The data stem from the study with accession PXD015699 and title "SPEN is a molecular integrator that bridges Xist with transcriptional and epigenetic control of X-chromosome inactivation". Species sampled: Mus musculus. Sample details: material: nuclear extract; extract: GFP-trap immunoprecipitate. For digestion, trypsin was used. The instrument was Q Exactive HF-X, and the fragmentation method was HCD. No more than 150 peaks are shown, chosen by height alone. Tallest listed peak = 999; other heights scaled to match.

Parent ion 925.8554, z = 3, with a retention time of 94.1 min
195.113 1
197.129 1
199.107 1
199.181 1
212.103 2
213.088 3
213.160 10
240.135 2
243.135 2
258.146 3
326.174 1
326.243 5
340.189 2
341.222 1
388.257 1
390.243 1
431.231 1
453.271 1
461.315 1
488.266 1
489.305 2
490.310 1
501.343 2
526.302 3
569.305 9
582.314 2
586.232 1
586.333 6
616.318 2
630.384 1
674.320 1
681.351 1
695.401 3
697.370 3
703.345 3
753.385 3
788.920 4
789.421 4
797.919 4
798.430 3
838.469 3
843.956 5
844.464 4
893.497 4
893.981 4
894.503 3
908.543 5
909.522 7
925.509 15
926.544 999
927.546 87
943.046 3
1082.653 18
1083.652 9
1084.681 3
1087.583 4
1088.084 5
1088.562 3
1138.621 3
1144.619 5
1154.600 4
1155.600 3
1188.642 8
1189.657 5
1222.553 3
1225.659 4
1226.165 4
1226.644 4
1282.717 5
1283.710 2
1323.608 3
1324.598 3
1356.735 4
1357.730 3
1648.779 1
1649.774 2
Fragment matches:
* 388.257 = y3
* 501.343 = y4
* 630.384 = y5
* 1082.653 = y9
* 1087.583 = y19²⁺
* 1225.659 = y21²⁺
* 213.160 = b2
* 326.243 = b3
* 489.305 = b4
* 1188.642 = b10
* 1356.735 = b12
* 797.919 = b14²⁺
* 258.146 = y2-NH3
* 788.920 = b14-H2O²⁺
* 838.469 = b15-H2O²⁺
* 461.315 = a4
* 340.189 = int. PEL
* 453.271 = int. PELI
* 582.314 = int. PELIE
* 695.401 = int. PELIEL
* 490.310 = b4+i
* 789.421 = b14-H2O²⁺+i
* 1083.652 = y9+i
* 1088.084 = y19²⁺+i
* 1226.165 = y21²⁺+i
* 1357.730 = b12+i
Sequence: VLLYLMSPRDPAHTVPELIELLQK [good]
PTMs: none
Calculated mass: 2774.5405 Da
Error: +1.4 ppm
Explained intensity: 8%
Cleavages seen: 11 of 23
Protein's organism: Mus musculus
Order taken from the database: V1-L2, M6-D10, P11-A12, H13-T14, P16-I19, L22-K24